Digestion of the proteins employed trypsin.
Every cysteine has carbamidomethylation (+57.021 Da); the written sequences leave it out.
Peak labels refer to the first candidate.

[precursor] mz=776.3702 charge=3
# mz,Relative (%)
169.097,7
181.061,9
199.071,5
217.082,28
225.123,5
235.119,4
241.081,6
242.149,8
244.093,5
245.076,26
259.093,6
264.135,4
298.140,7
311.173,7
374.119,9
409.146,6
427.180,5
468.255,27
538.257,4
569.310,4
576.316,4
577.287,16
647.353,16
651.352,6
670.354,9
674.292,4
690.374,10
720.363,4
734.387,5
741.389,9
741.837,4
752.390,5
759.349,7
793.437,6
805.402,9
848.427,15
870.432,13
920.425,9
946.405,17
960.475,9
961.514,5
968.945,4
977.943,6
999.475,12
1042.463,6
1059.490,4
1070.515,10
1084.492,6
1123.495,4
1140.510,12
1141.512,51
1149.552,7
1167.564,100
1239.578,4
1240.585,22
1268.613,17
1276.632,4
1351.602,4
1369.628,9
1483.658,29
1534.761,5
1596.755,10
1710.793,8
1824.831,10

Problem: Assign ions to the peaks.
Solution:
169.097 PA internal
225.123 b2-NH3
235.119 PH internal
241.081 EE-H2O internal
242.149 b2
259.093 EE internal
298.140 PAE internal
311.173 b3-H3PO4
409.146 b3
427.180 PAEE internal
468.255 y4
569.310 y5
576.316 b6-H3PO4
647.353 b7-H3PO4
670.354 y6
674.292 b6
734.387 b8-H3PO4
741.389 y7
848.427 b9-H3PO4
870.432 y8
946.405 b9
961.514 b10-H3PO4
999.475 y9
1042.463 b10-NH3
1059.490 b10
1070.515 y10
1149.552 y11-H2O
1167.564 y11
1239.578 b12-H2O
1268.613 y12

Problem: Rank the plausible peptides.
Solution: LQS(ph)PPAASNITPAEEATTPHSK
Probability correct: 98%

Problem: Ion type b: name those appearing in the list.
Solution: b2, b3, b6, b9 and b10.

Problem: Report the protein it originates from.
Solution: Uncharacterized protein (SMACR_00183, A0A8S9A7U9), residues 501 to 522.

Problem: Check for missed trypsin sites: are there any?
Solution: There are none.

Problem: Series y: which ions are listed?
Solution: y4, y5, y6, y7, y8, y9, y10, y11 and y12.